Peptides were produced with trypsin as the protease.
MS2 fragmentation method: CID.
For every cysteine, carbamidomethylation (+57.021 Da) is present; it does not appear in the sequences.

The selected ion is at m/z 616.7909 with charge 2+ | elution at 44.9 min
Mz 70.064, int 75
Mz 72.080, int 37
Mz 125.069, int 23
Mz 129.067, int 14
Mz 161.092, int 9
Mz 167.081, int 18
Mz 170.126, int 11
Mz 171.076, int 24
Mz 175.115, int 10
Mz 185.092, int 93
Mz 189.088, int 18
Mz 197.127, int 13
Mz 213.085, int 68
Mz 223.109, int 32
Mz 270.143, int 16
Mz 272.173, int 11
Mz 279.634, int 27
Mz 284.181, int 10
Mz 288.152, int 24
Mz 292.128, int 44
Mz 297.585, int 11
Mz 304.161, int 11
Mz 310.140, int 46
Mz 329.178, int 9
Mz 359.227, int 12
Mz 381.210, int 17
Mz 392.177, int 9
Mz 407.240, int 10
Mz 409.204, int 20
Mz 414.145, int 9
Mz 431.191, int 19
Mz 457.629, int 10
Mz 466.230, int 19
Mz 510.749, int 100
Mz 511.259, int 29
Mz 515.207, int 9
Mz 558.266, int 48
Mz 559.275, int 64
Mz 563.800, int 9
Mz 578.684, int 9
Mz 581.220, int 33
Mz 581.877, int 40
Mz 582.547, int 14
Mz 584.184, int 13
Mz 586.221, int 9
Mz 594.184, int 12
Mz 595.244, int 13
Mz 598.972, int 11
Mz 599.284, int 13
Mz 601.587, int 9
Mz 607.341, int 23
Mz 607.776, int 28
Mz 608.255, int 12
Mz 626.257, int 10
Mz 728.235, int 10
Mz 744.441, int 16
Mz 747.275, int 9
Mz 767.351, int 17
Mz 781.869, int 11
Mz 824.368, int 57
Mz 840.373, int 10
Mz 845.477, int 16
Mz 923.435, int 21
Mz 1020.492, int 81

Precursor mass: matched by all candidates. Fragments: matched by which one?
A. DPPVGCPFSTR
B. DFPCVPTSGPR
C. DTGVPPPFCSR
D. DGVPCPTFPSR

A - DPPVGCPFSTR. b and y ions matched in the spectrum: 13 for A, 3 for B, 2 for C and 4 for D.

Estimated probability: 0.99
Annotated peaks: Imm-P at 70.06 | Imm-V at 72.08 | y1 at 175.12 | a2 at 185.09 | int PV at 197.13 | b2 at 213.09 | b3-H2O at 292.13 | y5 2+ at 304.16 | b3 at 310.14 | a4 at 381.21 | b4 at 409.20 | b5 at 466.23 | y9 2+ at 510.75 | y10 2+ at 559.28 | p-H2O 2+ at 607.78 | b6-H2O at 608.26 | b6 at 626.26 | y6 at 767.35 | y7 at 824.37 | y8 at 923.44 | y9 at 1020.49